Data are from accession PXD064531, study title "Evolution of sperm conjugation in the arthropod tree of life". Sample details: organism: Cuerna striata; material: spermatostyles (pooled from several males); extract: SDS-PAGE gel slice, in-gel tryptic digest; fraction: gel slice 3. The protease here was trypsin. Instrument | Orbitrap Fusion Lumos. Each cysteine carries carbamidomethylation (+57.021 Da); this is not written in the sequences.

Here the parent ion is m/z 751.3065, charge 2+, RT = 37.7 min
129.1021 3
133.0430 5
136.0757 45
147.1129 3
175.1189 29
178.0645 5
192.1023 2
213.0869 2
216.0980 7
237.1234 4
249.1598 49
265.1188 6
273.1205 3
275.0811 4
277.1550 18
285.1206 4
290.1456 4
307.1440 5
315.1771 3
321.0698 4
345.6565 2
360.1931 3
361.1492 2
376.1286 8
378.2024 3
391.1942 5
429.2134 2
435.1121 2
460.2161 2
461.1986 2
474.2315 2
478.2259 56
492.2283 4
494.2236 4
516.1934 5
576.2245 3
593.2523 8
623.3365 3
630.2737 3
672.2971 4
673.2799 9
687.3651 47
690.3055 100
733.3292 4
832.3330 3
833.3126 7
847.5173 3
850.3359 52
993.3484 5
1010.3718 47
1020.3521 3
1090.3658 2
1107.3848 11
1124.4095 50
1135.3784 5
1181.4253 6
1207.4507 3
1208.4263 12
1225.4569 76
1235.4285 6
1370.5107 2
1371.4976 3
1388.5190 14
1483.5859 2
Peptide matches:
1) IYTNCCPDSTDR (0.99)
PTMs: only the fixed ones; Molecular formula: C59H92N18O24S2; Calculated monoisotopic mass: 1500.5973 Da; Mass error: +0.7 ppm; Explained intensity: 85%; Bond coverage: 11 of 11; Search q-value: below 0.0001; Precursor neutral mass: 1500.598 Da; Residues the ladder does not order: none
Peak annotations:
129.1021 3 unassigned
133.0430 5 imm. C(cam)
136.0757 45 imm. Y
147.1129 3 unassigned
175.1189 29 y1
178.0645 5 unassigned
192.1023 2 unassigned
213.0869 2 PD internal
216.0980 7 TN internal
237.1234 4 YT-28 internal
249.1598 49 a2
265.1188 6 YT internal
273.1205 3 y2-17
275.0811 4 NC internal
277.1550 18 b2
285.1206 4 unassigned
290.1456 4 y2
307.1440 5 unassigned
315.1771 3 unassigned
321.0698 4 CC internal
345.6565 2 y6^2+
360.1931 3 b3-18
361.1492 2 unassigned
376.1286 8 TNC internal
378.2024 3 b3
391.1942 5 y3
429.2134 2 unassigned
435.1121 2 NCC internal
460.2161 2 y4-18
461.1986 2 y4-17
474.2315 2 b4-18
478.2259 56 y4
492.2283 4 unassigned
494.2236 4 unassigned
516.1934 5 PDSTD internal
576.2245 3 y5-17
593.2523 8 y5
623.3365 3 unassigned
630.2737 3 unassigned
672.2971 4 y6-18
673.2799 9 y6-17
687.3651 47 unassigned
690.3055 100 y6
733.3292 4 unassigned
832.3330 3 y7-18
833.3126 7 y7-17
847.5173 3 unassigned
850.3359 52 y7
993.3484 5 y8-17
1010.3718 47 y8
1020.3521 3 unassigned
1090.3658 2 unassigned
1107.3848 11 y9-17
1124.4095 50 y9
1135.3784 5 unassigned
1181.4253 6 unassigned
1207.4507 3 y10-18
1208.4263 12 y10-17
1225.4569 76 y10
1235.4285 6 unassigned
1370.5107 2 y11-18
1371.4976 3 y11-17
1388.5190 14 y11
1483.5859 2 unassigned